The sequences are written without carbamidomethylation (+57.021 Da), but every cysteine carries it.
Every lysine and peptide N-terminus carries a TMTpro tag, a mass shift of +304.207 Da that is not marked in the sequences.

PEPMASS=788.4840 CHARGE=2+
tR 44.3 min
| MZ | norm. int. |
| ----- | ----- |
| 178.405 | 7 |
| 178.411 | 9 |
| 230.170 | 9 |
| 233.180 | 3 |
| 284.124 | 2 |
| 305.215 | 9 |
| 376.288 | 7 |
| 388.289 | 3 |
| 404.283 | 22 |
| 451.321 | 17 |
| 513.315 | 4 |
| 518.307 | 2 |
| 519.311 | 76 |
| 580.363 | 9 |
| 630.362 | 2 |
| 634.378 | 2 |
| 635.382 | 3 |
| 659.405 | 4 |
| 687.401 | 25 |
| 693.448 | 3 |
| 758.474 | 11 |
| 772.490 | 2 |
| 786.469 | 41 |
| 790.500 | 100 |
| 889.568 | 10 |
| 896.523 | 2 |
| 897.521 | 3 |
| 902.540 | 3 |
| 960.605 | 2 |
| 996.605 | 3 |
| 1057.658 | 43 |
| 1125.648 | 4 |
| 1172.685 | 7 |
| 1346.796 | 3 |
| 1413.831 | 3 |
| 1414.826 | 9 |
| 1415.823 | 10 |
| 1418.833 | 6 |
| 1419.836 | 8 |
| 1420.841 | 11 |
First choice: VDPAVPLEK - 99%
Modified residues: only the fixed ones
Calculated mass: 1574.9529 Da
Intensity explained: 80%
Cleavages seen: 8 of 8
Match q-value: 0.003
From protein: SH2 domain-containing adapter protein B (SHB, Q15464)
Position in protein: 399-407
Organism: Homo sapiens
Measured neutral mass: 1574.953 Da
Identified fragments:
- y4, 790.500
- b2, 519.311
- y7, 1057.658
- b5, 786.469
- b4, 687.401
- b1, 404.283
- y1, 451.321
- a5, 758.474
- y5, 889.568
- y2, 580.363
- intact tag, 305.215
- a1, 376.288
- y8, 1172.685
- a4, 659.405
- b8, 1125.648
- b7, 996.605
- y3, 693.448
- internal-DPA, 284.124
- y6, 960.605
- y4-H2O, 772.490

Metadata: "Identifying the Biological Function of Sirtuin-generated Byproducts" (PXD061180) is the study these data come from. Sampled organism(s): Homo sapiens. Sample conditions: strain: HCT116; material: cell lysate; extract: soluble fraction after 48-58 °C heat gradient; multiplexed treatments: water control, O-acetyl-ADP-ribose, ADP-ribose, nicotinamide, NAD, AMP (1 mM each). Protease used: trypsin. Fragment spectra were generated by HCD and measured on Orbitrap Fusion Lumos.